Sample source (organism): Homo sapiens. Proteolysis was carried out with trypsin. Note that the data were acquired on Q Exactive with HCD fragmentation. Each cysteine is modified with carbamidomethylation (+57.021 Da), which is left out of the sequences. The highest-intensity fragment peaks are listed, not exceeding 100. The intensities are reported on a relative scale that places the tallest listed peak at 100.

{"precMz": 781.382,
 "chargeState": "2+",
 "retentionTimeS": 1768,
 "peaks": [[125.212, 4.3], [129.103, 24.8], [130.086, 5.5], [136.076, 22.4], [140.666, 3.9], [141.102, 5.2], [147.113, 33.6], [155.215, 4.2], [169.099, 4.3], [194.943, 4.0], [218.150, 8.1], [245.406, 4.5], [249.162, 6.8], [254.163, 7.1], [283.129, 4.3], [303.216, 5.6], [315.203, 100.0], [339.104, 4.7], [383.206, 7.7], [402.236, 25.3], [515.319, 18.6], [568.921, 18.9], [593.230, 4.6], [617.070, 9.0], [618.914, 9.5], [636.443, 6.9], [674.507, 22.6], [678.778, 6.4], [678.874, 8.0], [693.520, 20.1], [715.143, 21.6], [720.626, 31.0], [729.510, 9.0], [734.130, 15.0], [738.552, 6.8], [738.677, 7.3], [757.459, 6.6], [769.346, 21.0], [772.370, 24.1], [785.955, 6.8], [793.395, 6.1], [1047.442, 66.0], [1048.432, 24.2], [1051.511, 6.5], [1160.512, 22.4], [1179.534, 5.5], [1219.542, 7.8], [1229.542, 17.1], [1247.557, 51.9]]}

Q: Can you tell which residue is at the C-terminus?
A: The residue is lysine (K).

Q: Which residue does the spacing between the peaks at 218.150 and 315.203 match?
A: The observed gap, 97.053, agrees with the residue mass of proline (P), 97.053.

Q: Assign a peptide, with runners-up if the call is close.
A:
1) RPEPSSDYDLSPAK (0.99)

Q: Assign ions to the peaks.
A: y1-18 (129.10); y1-17 (130.09); imm(Y) (136.08); int(PA-28) (141.10); y1 (147.11); int(PA) (169.10); y2 (218.15); b2 (254.16); y3 (315.20); b3 (383.21); y4 (402.24); y5 (515.32); b7 (769.35); precursor-18^2 (772.37); b9 (1047.44); b10 (1160.51); b11-18 (1229.54); b11 (1247.56)

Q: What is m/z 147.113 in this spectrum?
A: m/z 147.113 is identified as y1, representing the last residue (K), charge 1+.